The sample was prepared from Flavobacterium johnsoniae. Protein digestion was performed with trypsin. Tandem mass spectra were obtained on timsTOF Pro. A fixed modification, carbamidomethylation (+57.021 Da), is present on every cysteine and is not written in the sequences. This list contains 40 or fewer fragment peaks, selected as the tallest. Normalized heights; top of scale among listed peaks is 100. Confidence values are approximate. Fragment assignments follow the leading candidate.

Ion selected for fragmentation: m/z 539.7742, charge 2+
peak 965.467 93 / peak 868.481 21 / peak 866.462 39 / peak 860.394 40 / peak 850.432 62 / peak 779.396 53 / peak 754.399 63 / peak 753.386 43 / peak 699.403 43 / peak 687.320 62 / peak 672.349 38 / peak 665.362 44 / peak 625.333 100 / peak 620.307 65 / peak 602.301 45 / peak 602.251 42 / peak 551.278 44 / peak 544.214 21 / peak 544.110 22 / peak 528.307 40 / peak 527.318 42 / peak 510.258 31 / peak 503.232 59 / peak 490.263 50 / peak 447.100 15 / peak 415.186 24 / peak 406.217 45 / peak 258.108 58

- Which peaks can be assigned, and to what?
  y4+ 551.278
y6+ +DL 779.396
y7+ +A 850.432
y8+ +D 965.467
b4+ 415.186
b5-H2O+ 510.258

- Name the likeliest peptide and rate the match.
  IDADLQEFK
Conf.: near certain, 99%

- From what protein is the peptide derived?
  Translocation and assembly module TamB C-terminal domain-containing protein (SAMN05444388_10262, A0A1M5IEC4), residues 647 to 655.

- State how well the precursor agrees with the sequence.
  m/z calculated: 539.7744. Resulting error: -0.4 ppm.

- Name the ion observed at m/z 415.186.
  The ion at m/z 415.186 is b4+, corresponding to the first 4 residues (IDAD), charge 1+.

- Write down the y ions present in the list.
  y4, y6, y7 and y8.